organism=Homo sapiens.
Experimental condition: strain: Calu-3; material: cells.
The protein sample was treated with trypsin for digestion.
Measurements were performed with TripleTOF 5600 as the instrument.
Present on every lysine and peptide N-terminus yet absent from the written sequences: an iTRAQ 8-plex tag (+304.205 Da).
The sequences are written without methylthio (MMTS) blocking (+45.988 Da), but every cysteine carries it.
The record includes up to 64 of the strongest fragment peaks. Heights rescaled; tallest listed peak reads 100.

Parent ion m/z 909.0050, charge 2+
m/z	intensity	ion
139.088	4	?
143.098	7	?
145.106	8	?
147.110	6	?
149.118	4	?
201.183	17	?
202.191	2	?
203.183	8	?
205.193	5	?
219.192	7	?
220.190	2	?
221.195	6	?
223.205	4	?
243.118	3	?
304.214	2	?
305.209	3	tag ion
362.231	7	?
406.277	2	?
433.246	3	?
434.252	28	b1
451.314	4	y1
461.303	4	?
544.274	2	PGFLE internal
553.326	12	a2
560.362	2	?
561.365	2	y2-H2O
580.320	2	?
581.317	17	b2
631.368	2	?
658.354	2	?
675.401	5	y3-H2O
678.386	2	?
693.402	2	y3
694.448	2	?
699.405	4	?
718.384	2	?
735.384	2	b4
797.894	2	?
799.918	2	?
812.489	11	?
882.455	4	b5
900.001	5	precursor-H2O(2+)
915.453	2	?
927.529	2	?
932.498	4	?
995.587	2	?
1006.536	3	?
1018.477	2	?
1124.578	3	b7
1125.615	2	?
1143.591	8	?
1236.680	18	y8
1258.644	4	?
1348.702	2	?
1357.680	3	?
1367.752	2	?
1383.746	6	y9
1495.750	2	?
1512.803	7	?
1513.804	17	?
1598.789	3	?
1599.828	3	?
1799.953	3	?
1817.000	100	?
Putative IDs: {"EFPGFLENQK": "confident, 99%"}
Chemical formula: C70[13C]14H129N19[15N]2O23
Monoisotopic mass: 1815.9981 Da
Mass error: -1.4 ppm
Share of listed intensity explained: 27%
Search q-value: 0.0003
Protein: Protein S100-A10 (S100A10, P60903)
Organism: Homo sapiens